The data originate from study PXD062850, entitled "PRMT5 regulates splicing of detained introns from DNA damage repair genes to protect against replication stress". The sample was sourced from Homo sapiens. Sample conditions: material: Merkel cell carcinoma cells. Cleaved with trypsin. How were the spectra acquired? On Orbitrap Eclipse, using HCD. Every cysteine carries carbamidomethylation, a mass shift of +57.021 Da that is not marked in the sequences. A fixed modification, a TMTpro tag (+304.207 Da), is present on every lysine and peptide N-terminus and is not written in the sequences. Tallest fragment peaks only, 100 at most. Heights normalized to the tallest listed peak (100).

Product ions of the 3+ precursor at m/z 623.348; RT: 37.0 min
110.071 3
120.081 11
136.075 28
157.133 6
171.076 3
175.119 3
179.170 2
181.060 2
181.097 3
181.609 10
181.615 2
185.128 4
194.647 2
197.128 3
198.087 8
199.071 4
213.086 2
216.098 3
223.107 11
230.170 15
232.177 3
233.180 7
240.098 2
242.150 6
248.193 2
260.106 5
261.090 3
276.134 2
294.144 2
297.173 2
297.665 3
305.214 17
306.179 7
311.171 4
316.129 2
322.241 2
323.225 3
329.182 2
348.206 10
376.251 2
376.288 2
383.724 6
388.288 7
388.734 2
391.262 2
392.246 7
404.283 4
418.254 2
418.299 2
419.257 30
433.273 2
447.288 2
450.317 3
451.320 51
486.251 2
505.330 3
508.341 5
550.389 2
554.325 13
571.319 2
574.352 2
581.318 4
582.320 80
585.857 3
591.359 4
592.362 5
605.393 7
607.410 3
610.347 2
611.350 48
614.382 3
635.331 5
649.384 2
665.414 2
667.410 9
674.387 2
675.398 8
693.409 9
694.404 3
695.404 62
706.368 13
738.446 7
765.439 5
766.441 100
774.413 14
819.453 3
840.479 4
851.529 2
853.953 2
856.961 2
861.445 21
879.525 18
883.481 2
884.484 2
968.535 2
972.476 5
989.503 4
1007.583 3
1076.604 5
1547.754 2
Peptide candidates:
- NYLALQSYCK (prob. 0.99)
Modified residues: only the fixed ones; Molecular formula: C72[13C]14H136N16[15N]4O23S; Backbone bonds with an ion: 9 of 9; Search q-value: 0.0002; From protein: PHD finger protein 14 (PHF14, O94880); Protein positions: 510-519; Measured neutral mass: 1867.022 Da; Order not fixed by the main ion series: none
Interpreted peaks:
766.44	b4
582.32	b2
695.40	b3
451.32	y1
611.35	y2
419.26	b1
136.08	Y immonium
861.45	y4
879.53	b5
305.21	intact tag
774.41	y3
554.33	a2
667.41	a3
198.09	int. QS-H2O
306.18	y2²⁺
738.45	a4
242.15	int. LQ
157.13	int. LA-CO
972.48	y5-NH3
1076.60	b7-H2O
311.17	int. LQS-H2O
185.13	int. LA
989.50	y5
297.67	y2-NH3²⁺
216.10	int. QS
1007.58	b6
486.25	y5-H2O²⁺
851.53	a5
391.26	a1
329.18	int. LQS